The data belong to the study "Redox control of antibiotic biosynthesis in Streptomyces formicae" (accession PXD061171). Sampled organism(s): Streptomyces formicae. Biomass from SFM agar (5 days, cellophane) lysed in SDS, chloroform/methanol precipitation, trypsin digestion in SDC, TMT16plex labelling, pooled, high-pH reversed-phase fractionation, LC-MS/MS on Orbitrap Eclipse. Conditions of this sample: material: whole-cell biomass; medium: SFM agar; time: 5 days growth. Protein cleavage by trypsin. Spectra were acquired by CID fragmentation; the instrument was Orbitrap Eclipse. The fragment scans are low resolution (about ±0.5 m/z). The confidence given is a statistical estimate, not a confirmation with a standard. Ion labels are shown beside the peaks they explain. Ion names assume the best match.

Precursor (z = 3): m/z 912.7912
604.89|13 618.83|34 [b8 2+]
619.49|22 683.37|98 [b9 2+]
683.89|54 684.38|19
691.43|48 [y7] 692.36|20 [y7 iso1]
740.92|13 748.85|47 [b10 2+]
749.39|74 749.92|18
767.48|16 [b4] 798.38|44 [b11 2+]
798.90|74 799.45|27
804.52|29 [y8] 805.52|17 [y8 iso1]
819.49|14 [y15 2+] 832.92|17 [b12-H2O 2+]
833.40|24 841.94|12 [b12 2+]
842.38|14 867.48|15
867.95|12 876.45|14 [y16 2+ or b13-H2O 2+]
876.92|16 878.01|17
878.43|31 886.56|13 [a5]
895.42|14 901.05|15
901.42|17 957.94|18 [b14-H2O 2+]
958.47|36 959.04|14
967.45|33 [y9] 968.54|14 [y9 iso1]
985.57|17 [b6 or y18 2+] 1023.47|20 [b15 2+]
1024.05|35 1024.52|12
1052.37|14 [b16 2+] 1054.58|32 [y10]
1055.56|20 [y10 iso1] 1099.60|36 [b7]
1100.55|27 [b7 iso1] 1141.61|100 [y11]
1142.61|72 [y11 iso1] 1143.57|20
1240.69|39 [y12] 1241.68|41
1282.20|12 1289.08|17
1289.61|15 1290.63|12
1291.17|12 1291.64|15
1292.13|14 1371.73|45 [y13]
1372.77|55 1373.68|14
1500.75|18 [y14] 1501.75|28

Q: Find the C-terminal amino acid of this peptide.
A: Arginine, i.e. R.

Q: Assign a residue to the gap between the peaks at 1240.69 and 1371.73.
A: The match is methionine (M): gap 131.04, residue mass 131.04.

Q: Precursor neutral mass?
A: Using (m/z − 1.00728) × 3, the mass is 2735.352 Da.

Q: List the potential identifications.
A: (tmtpro)-ELYGFANHEMVSSYLGTSTGLR, probability 99%

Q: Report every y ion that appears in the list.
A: y7, y8, y9, y10, y11, y12, y13, y14 and y15.